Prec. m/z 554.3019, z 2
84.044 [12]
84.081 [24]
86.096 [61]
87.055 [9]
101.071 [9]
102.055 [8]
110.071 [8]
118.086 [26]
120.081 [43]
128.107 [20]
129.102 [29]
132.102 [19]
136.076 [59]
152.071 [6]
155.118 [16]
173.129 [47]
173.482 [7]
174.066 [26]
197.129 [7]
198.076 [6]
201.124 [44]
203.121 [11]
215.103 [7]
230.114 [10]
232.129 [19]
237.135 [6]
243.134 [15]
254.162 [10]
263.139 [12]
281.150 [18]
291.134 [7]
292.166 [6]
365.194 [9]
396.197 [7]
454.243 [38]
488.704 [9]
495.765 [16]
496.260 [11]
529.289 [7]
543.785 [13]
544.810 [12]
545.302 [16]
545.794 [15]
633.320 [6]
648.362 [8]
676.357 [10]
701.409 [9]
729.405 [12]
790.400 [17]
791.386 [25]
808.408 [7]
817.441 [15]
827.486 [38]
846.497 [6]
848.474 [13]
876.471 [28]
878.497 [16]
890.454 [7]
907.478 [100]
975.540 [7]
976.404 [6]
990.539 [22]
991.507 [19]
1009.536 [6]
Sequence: VTPRQFFNV
Confidence in the match: very strong, 98%
Mods: none; Error: +1.8 ppm; Intensity explained: 45%; Bonds covered: 4 of 8; Taxon: Homo sapiens; Residues the ladder does not order: V1-T2, P3-F6
Identified fragments:
84.044 [12] "immonium Q-NH3"
84.081 [24] "?"
86.096 [61] "?"
87.055 [9] "immonium N"
101.071 [9] "immonium Q"
102.055 [8] "?"
110.071 [8] "?"
118.086 [26] "y1"
120.081 [43] "immonium F"
128.107 [20] "?"
129.102 [29] "?"
132.102 [19] "?"
136.076 [59] "?"
152.071 [6] "?"
155.118 [16] "?"
173.129 [47] "a2"
173.482 [7] "?"
174.066 [26] "?"
197.129 [7] "?"
198.076 [6] "?"
201.124 [44] "b2"
203.121 [11] "?"
215.103 [7] "y2-NH3"
230.114 [10] "?"
232.129 [19] "y2"
237.135 [6] "?"
243.134 [15] "?"
254.162 [10] "?"
263.139 [12] "?"
281.150 [18] "?"
291.134 [7] "?"
292.166 [6] "?"
365.194 [9] "?"
396.197 [7] "?"
454.243 [38] "y7++"
488.704 [9] "?"
495.765 [16] "b8++"
496.260 [11] "?"
529.289 [7] "internal PRQF"
543.785 [13] "?"
544.810 [12] "?"
545.302 [16] "precursor-H2O++"
545.794 [15] "?"
633.320 [6] "?"
648.362 [8] "?"
676.357 [10] "internal PRQFF"
701.409 [9] "a6"
729.405 [12] "b6"
790.400 [17] "internal PRQFFN"
791.386 [25] "?"
808.408 [7] "?"
817.441 [15] "?"
827.486 [38] "?"
846.497 [6] "?"
848.474 [13] "a7"
876.471 [28] "b7"
878.497 [16] "?"
890.454 [7] "y7-NH3"
907.478 [100] "y7"
975.540 [7] "?"
976.404 [6] "?"
990.539 [22] "?"
991.507 [19] "y8-NH3"
1009.536 [6] "?"

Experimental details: Material from Homo sapiens was analysed. Sample conditions: run type: fraction series; strain: SK-N-MC expressing HLA-A*02:01; material: cells; health: Ewing sarcoma; treatment: interferon gamma; dose: 100 IU/mL; time: 24 h; extract: HLA class I peptides (bb7.2 immunoprecipitation); fraction: 4. Proteolytic digestion was not part of the sample preparation. Fragmentation was carried out by HCD, with Orbitrap Fusion as the instrument.